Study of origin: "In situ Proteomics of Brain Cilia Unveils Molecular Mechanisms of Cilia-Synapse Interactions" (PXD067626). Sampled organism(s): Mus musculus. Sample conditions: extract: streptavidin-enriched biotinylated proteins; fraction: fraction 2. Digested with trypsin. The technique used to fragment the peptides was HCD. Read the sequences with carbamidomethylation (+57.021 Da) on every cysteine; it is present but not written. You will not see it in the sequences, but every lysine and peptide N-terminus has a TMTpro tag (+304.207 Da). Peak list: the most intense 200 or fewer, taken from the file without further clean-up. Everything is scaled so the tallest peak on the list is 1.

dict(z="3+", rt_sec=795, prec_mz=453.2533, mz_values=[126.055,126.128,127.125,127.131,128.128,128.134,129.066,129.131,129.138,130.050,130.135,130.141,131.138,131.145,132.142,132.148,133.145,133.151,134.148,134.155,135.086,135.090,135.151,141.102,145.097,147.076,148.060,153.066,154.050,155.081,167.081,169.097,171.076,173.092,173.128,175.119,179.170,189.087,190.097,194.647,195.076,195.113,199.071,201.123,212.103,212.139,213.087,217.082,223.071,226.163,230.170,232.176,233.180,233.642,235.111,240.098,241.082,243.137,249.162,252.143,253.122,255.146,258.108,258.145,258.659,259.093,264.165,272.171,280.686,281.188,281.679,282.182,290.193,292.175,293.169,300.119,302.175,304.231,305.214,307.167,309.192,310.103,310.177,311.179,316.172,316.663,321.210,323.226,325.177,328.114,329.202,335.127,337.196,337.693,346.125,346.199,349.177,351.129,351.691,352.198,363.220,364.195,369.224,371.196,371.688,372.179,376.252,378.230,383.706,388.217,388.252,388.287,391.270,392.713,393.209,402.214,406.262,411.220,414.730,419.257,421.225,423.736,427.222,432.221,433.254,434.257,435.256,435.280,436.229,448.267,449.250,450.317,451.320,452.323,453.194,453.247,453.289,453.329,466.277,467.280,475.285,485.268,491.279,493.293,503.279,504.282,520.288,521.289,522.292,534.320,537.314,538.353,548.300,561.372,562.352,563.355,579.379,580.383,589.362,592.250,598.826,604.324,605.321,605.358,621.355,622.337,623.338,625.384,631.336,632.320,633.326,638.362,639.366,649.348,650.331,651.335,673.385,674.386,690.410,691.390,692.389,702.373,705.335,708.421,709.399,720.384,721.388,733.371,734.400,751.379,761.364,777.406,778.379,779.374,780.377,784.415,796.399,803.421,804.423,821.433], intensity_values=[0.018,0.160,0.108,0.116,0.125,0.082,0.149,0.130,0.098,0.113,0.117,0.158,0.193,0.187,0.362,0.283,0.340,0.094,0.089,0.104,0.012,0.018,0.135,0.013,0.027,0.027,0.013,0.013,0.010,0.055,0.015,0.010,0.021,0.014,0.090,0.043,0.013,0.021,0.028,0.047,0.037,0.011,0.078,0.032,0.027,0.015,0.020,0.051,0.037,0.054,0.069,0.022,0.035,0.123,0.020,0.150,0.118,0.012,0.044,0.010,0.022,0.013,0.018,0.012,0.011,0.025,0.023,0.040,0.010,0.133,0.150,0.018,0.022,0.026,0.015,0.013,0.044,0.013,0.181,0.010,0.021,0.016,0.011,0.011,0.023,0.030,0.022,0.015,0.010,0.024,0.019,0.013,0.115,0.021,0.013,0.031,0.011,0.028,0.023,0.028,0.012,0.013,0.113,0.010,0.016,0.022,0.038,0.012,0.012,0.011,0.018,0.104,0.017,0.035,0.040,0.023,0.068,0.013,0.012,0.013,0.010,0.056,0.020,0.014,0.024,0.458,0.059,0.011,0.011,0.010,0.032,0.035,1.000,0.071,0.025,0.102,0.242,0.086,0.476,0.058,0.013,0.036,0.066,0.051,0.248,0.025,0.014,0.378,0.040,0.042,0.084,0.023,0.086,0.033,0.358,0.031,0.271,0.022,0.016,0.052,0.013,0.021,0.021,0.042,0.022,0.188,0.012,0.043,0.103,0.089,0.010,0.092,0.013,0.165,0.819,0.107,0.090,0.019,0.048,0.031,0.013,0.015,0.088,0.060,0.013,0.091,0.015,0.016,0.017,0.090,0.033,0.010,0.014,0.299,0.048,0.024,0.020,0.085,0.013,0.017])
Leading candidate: ADGTATAPPPR (0.99)
Calculated mass: 1356.7322 Da | Precursor error: +4.3 ppm | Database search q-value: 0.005 | Source protein: E3 ubiquitin-protein ligase HUWE1 (Huwe1, Q7TMY8) | Taxon: Mus musculus | Observed mass: 1356.738 Da | Order taken from the database: none
Explained peaks:
reporter ion: 126.128
reporter ion: 127.125
reporter ion: 127.131
reporter ion: 128.128
reporter ion: 128.134
reporter ion: 129.131
reporter ion: 129.138
reporter ion: 130.135
reporter ion: 130.141
reporter ion: 131.138
reporter ion: 131.145
reporter ion: 132.142
reporter ion: 132.148
reporter ion: 133.145
reporter ion: 133.151
reporter ion: 134.148
reporter ion: 134.155
reporter ion: 135.151
y1: 175.119
y4++: 233.642
y2-NH3: 255.146
y2: 272.171
whole tag: 305.214
y7-H2O++: 346.199
y3-NH3: 352.198
y3: 369.224
b1: 376.252
y4-H2O: 448.267
y4-NH3: 449.250
y4: 466.277
y4 isotope: 467.280
b2: 491.279
y5-NH3: 520.288
y5: 537.314
b3: 548.300
a4: 621.355
b4-H2O: 631.336
y6: 638.362
y6 isotope: 639.366
b4: 649.348
y7-H2O: 691.390
a5: 692.389
b5-H2O: 702.373
y7: 709.399
b5: 720.384
b5 isotope: 721.388
b6-H2O: 803.421
b6-H2O isotope: 804.423
b6: 821.433